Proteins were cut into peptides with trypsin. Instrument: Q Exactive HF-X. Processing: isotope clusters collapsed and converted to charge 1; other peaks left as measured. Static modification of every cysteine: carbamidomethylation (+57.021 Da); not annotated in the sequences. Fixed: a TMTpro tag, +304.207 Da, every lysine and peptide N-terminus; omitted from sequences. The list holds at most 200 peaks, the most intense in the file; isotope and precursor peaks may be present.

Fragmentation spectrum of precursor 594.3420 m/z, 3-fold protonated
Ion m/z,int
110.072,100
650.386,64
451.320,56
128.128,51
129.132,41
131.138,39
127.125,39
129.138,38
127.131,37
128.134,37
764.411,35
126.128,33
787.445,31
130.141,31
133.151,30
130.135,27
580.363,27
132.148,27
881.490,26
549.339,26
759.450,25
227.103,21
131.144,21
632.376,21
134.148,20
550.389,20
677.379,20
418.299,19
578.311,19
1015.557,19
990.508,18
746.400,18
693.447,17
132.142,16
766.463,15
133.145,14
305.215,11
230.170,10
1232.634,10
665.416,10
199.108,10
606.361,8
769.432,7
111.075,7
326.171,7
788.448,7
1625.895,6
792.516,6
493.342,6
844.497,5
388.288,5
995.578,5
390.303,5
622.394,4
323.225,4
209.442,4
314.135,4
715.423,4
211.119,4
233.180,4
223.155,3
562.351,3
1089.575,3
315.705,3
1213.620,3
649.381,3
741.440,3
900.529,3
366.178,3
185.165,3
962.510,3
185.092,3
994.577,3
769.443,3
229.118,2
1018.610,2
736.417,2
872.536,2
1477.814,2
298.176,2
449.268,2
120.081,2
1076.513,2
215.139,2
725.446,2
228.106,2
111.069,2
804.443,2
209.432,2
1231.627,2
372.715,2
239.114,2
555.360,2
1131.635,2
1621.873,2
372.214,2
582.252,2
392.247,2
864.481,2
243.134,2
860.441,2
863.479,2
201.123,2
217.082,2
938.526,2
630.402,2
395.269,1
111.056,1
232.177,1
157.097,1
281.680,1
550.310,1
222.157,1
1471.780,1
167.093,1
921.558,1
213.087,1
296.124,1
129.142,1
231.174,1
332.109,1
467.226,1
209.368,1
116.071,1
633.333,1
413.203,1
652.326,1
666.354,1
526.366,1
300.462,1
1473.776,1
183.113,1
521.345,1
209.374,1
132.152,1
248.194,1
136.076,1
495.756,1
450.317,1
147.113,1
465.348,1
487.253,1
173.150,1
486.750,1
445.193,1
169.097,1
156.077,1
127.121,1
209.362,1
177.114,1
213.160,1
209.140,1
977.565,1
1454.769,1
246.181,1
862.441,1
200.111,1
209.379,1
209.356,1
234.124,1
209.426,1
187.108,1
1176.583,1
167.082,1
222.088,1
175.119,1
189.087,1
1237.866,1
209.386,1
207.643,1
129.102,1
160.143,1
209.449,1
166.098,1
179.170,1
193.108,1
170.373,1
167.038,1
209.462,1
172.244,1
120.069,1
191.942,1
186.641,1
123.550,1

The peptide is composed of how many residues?
Residue count: 10.

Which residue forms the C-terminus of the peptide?
Lysine, written K.

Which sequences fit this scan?
1. LMTHIDTDVK - 99%

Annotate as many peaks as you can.
y1 451.320
y2 550.389
y3 665.416
y4 766.463
y5 881.490
y6 994.577
y7 1131.635
b1 418.299
b2 549.339
b3 650.386
b4 787.445
b5 900.529
b6 1015.557
b8 1231.627
y5-H2O 863.479
b3-H2O 632.376
b4-H2O 769.432
b8-H2O 1213.620
a1 390.303
a2 521.345
a3 622.394
a4 759.450
a5 872.536
int. DT-CO 189.087
int. ID-CO 201.123
int. TH-CO 211.119
int. DT 217.082
int. ID 229.118
int. TH 239.114
int. DTD 332.109
int. HID 366.178
int. IDTD 445.193
int. THID 467.226
imm(H) 110.072
tag ion 305.215
tag reporter 126.128
tag reporter 127.121
tag reporter 127.125
tag reporter 127.131
tag reporter 128.128
tag reporter 128.134
tag reporter 129.132
tag reporter 129.138
tag reporter 129.142
tag reporter 130.135
tag reporter 130.141
tag reporter 131.138
tag reporter 131.144
tag reporter 132.142
tag reporter 132.148
tag reporter 132.152
tag reporter 133.145
tag reporter 133.151
tag reporter 134.148
imm(H) iso1 111.075
b4 iso1 788.448
y5-H2O iso1 864.481

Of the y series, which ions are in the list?
y1, y2, y3, y4, y5, y6 and y7.

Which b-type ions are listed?
b1, b2, b3, b4, b5, b6 and b8.

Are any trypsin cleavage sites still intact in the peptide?
Missed sites: 0.

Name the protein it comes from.
Synembryn (RIC8A, A0A9F5MRS4), residues 388 to 397.